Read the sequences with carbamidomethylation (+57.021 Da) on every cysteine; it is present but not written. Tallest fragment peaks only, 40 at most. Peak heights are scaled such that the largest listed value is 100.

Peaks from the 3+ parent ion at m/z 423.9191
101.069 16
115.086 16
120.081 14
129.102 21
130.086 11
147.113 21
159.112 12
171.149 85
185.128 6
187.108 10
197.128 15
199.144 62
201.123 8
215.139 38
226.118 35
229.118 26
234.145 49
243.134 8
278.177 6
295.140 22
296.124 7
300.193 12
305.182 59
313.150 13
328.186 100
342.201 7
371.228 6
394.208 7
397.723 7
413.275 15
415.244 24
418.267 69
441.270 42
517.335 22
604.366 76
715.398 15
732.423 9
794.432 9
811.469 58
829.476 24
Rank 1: VVEIPQSVIASK [99%]
PTMs: none
Elemental formula: C57H100N14O18
Monoisotopic mass: 1268.7340 Da
Precursor mass error: +1.2 ppm
Intensity explained: 91%
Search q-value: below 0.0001
From protein: HECT-type E3 ubiquitin transferase (SMACR_06263, A0A8S8ZDN5)
Taxon: Sordaria macrospora
Ion assignments: b3 = 328.186; a2 = 171.149; y6 = 604.366; y4 = 418.267; b2 = 199.144; y3 = 305.182; y8-H2O = 811.469; y2 = 234.145; b4 = 441.270; internal-EI-CO = 215.139; internal-PQ = 226.118; internal-VE = 229.118; y8++ = 415.244; y8 = 829.476; y5 = 517.335; internal-PQS-H2O = 295.140; y1-H2O = 129.102; y1 = 147.113; a4 = 413.275; y7-NH3 = 715.398; internal-PQS = 313.150; a3 = 300.193; internal-SV-CO = 159.112; y1-NH3 = 130.086; internal-SV = 187.108; y7 = 732.423; y4-NH3++ = 201.123; internal-EI = 243.134; internal-VEI = 342.201; internal-SVIA = 371.228; internal-IA = 185.128

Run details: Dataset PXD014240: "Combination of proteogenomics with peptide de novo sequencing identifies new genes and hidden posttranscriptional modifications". This one is from Sordaria macrospora. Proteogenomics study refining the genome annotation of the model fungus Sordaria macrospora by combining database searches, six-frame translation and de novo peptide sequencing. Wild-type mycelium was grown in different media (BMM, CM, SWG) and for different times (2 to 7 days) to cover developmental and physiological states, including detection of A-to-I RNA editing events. Recorded for this sample: strain: R19027 (wild type); genotype: wild type; genome: PRJNA391581; material: mycelium; time: 7 days; medium: BMM liquid medium; method: trypsin digestion, pH 8. The digest was prepared with trypsin.